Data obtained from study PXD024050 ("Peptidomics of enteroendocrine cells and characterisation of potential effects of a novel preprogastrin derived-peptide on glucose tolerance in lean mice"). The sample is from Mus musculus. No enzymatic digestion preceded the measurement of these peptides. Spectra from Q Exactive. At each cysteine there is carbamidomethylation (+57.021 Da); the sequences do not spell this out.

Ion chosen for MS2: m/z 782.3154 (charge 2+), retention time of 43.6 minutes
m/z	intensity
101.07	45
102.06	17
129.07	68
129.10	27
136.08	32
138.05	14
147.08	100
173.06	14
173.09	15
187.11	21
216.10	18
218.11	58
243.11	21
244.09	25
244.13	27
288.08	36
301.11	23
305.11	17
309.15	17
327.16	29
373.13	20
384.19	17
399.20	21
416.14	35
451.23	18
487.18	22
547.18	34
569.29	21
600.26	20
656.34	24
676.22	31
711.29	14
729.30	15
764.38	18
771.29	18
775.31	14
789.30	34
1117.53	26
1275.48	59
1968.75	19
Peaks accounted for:
- y2 +GA, 147.08
- y3 +A, 218.11
- y9, 775.31
- b2 +DG, 173.06
- b3 +D, 288.08
- b4 +Q, 416.14
- b5 +M, 547.18
- b6 +E, 676.22
- b7 +L, 789.30
- b12, 1275.48
- y2-18, 129.07
- b7-18, 771.29
- internal NGA, 243.11
- internal GDQ, 301.11
- internal EEN, 373.13
- Imm-E, 102.06
Possible identities:
#1 DGDQMELGEENGAAGA [99%]
Modified residues: none
Calculated monoisotopic mass: 1562.6155 Da
Precursor error: +0.5 ppm
Intensity explained: 53%
Protein match: Heterogeneous nuclear ribonucleoprotein U (Hnrnpu, Q8VEK3)
Protein positions: 94-109
Species: Mus musculus
Neutral mass: 1562.616 Da